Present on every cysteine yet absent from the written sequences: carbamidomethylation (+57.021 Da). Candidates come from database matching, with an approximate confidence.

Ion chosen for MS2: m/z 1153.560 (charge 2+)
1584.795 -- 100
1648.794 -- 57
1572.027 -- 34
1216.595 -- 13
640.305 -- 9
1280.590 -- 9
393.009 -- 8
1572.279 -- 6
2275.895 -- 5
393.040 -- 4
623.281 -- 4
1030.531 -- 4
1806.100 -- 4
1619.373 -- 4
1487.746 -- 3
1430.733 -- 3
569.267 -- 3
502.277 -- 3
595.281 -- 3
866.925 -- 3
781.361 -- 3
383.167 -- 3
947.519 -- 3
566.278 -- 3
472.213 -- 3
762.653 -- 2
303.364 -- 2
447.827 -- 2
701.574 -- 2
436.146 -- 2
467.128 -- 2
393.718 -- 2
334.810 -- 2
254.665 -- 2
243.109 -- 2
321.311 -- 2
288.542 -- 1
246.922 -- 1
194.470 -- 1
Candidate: ASNQASVPGTIGEELATNPFM[Oxidation]R (uncertain)
Measured neutral mass: 2305.105 Da
Assigned peaks: b4-H2O (383.167); b5 (472.213); y4-CH4SO (502.277); y4 (566.278); b7-H2O (640.305); y6 (781.361); y9-CH4SO (1030.531); y11-CH4SO (1216.595); y11 (1280.590); y14-CH4SO (1487.746); y15-CH4SO (1584.795); y15 (1648.794)

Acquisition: The origin of the sample is Schistosoma mansoni. The sample: material: esophageal fragment of adult worm; time: adult, 45 days after mouse infection. Protein cleavage by trypsin. MS instrument: Q Exactive HF.